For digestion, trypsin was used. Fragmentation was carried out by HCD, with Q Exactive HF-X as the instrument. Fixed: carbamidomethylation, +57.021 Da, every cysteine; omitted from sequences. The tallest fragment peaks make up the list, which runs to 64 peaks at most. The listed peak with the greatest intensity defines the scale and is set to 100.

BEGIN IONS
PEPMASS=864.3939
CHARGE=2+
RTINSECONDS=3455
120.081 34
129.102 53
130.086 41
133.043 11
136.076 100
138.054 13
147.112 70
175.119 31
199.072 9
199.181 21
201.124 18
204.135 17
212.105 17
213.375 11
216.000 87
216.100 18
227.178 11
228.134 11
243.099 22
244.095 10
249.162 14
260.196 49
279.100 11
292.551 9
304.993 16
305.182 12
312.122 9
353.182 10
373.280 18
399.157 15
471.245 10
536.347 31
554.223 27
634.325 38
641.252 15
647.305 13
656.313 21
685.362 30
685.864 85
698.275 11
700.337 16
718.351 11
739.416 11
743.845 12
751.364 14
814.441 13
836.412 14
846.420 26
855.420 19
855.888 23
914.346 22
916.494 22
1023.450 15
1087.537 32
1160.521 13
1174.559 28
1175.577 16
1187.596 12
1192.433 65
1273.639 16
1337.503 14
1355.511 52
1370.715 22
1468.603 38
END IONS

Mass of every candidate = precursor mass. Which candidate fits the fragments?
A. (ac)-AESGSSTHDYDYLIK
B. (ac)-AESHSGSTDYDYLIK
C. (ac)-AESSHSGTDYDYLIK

Answer: C ((ac)-AESSHSGTDYDYLIK). Matched b and y ions stand at 10 for A, 13 for B and 16 for C.

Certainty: 99%
Matched peaks:
147.112,y1
260.196,y2
373.280,y3
536.347,y4
814.441,y6
1087.537,y9
1174.559,y10
656.313,y11²⁺
243.099,b2
554.223,b5
641.252,b6
698.275,b7
914.346,b9
1192.433,b11
1355.511,b12
1468.603,b13
129.102,y1-H2O
130.086,y1-NH3
647.305,y11-H2O²⁺
312.122,b3-H2O
399.157,b4-H2O
1337.503,b12-H2O
855.888,precursor-NH3²⁺
199.181,LI-CO internal
227.178,LI internal
279.100,DY internal
136.076,imm. Y